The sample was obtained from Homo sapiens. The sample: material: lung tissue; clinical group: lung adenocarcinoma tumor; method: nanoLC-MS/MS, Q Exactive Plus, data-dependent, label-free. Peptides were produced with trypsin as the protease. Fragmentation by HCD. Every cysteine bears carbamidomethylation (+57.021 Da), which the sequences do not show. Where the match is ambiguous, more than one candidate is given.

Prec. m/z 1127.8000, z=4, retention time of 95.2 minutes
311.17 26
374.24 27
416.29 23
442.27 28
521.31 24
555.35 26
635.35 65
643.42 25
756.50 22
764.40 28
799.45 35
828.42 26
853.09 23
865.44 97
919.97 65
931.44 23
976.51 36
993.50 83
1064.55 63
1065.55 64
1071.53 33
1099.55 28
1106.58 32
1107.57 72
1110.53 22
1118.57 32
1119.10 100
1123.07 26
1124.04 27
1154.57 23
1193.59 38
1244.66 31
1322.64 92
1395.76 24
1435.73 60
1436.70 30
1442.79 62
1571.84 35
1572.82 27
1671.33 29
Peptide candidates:
- YQGLQQQEAKPDGLVTDSSAELQSLEQQLEEAQTENFNIK at M+1 (0.85)
Modifications: none
Molecular formula: C192H304N52O73
Calculated mass: 4506.1674 Da
Share of listed intensity explained: 46%
From protein: Early endosome antigen 1 (EEA1, Q15075)
Protein's organism: Homo sapiens
Measured neutral mass: 4507.171 Da (M+1 peak)
Order not shown by the fragments: Y1-A9, K10-V15, T16-Q28, N38-K40
Peak identities:
- 374.24: y3
- 442.27: LQSL internal
- 521.31: y4
- 635.35: y5
- 764.40: y6
- 828.42: b15^2+
- 865.44: y7
- 993.50: y8
- 1064.55: y9
- 1065.55: y9 13C
- 1123.07: y19-NH3^2+
- 1154.57: y31^3+
- 1193.59: y10
- 1322.64: y11
- 1435.73: y12